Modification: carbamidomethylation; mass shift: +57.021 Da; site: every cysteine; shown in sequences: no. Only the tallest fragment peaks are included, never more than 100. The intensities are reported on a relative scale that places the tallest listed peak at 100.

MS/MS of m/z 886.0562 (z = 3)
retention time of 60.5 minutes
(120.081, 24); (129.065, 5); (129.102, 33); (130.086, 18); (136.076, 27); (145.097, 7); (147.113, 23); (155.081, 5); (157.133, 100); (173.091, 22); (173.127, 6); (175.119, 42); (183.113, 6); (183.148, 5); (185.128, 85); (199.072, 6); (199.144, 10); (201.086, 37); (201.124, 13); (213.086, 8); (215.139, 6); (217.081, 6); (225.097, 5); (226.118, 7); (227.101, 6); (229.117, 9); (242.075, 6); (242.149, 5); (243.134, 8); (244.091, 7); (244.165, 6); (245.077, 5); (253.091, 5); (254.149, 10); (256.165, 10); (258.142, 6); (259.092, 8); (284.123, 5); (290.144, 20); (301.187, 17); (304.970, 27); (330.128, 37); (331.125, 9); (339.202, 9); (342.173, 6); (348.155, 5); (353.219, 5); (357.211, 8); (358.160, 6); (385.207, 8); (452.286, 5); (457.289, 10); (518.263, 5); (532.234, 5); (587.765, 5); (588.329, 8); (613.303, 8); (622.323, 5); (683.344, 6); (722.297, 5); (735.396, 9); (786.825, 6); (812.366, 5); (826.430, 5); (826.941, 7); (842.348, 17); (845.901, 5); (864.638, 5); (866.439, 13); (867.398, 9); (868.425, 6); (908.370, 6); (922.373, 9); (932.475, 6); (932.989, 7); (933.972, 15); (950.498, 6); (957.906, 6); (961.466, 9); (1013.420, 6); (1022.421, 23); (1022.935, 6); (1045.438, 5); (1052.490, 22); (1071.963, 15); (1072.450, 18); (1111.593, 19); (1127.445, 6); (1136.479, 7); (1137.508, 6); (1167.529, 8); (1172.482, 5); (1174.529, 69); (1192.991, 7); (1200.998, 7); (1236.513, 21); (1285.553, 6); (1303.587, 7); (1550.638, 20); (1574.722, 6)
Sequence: ALAEEVEVQDGPNDDGEMFMRPGK with a sodium ion in place of a proton (+21.982 Da); the site is not settled (prob. 90%)
From protein: Cytochrome c1, heme protein, mitochondrial (Cyc1, Q9D0M3)
Position in protein: 147-170
Organism: Mus musculus
Interpreted peaks:
- 120.081: imm F
- 129.102: y1-H2O
- 130.086: y1-NH3
- 147.113: y1
- 157.133: a2
- 185.128: b2
- 256.165: b3
- 301.187: y3
- 330.128: internal AEE
- 357.211: a4
- 358.160: internal EEV
- 385.207: b4
- 457.289: y4
- 588.329: y5
- 735.396: y6
- 786.825: y14++
- 866.439: y7
- 908.370: y16++
- 957.906: y17++
- 1013.420: y18-H2O++
- 1022.421: y18++
- 1052.490: y9
- 1071.963: y19++
- 1136.479: y20++
- 1167.529: y10
- 1200.998: y21++
- 1236.513: y22++

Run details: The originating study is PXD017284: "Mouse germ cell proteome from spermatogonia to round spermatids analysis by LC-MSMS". The sample was prepared from Mus musculus. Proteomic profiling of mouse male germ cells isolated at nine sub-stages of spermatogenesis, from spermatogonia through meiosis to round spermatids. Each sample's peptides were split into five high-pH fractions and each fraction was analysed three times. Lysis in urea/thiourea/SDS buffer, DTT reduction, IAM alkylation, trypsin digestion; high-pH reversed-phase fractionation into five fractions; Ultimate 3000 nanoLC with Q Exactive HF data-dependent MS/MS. Sample details: material: male germ cells; fraction: fraction 1. For digestion, trypsin was used. How were the spectra acquired? On Q Exactive HF, using HCD.